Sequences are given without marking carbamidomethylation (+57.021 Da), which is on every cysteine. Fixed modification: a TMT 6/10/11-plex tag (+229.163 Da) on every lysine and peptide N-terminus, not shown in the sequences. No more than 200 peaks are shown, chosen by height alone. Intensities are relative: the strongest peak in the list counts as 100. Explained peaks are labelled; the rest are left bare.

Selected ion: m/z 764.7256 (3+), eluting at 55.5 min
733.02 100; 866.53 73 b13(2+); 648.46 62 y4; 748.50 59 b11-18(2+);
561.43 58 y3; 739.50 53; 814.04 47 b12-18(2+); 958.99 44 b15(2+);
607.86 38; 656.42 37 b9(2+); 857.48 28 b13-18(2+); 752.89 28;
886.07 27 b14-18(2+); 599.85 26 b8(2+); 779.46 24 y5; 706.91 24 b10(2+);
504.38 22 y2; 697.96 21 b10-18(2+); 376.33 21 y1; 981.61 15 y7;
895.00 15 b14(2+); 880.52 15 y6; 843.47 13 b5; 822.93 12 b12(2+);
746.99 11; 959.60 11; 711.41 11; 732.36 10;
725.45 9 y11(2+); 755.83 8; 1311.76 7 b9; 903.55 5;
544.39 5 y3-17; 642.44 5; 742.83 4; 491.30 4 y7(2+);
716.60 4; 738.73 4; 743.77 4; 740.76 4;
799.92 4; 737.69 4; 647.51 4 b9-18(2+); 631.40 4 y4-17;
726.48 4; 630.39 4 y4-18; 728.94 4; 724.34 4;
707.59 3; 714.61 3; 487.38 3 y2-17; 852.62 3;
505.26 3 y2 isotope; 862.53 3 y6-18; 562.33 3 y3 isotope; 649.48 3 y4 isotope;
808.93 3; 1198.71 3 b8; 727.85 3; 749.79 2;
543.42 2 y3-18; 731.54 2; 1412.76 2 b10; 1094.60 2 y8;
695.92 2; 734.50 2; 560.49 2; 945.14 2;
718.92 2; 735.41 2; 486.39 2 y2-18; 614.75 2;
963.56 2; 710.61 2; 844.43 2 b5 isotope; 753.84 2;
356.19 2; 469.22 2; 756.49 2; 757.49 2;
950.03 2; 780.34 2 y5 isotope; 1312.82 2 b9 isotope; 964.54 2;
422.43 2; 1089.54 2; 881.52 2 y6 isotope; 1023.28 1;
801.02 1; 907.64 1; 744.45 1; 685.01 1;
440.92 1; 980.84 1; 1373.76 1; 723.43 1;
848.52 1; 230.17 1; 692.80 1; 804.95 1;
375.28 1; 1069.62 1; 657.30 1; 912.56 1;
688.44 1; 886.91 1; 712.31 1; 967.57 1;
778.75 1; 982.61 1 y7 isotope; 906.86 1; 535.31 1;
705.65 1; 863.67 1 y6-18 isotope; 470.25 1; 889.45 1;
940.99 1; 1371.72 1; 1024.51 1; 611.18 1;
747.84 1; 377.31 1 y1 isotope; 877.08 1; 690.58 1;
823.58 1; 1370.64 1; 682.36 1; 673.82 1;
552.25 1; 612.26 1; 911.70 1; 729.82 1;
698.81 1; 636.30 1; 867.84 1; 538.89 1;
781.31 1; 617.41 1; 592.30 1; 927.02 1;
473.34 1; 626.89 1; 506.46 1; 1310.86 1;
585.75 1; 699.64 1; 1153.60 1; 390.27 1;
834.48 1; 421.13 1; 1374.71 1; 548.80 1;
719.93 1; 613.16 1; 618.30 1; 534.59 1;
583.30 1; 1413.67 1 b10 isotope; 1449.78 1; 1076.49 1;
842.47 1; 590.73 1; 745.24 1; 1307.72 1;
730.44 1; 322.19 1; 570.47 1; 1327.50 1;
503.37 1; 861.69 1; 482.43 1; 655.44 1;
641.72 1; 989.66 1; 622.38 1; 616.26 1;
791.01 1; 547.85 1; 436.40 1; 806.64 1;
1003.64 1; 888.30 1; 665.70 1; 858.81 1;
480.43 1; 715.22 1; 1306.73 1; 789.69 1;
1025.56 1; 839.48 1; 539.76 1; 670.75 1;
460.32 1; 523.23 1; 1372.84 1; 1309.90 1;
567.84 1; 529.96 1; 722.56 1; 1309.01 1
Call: HIM(+15.99)SEPEEITTMSGQK
Chance of being right: 0.99
Modifications: oxidation on M3
Explained intensity: 60%
Backbone bonds with an ion: 9 of 15
Order not fixed by the main ion series: H1-E5, P6-E8

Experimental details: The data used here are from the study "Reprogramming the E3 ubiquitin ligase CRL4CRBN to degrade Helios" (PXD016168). Source organism: Homo sapiens. Experimental condition: run type: fraction series; strain: Jurkat; material: cells; health: T-cell acute lymphoblastic leukemia cell line; time: 4 hours; tmt channels: vehicle (DMSO) x3, ALV1 1 µM, ALV2 1 µM; fraction: 15. Digestion of the proteins employed trypsin. Instrument: Orbitrap Fusion Lumos (fragmentation by CID). Fragment tolerance: 0.5 m/z.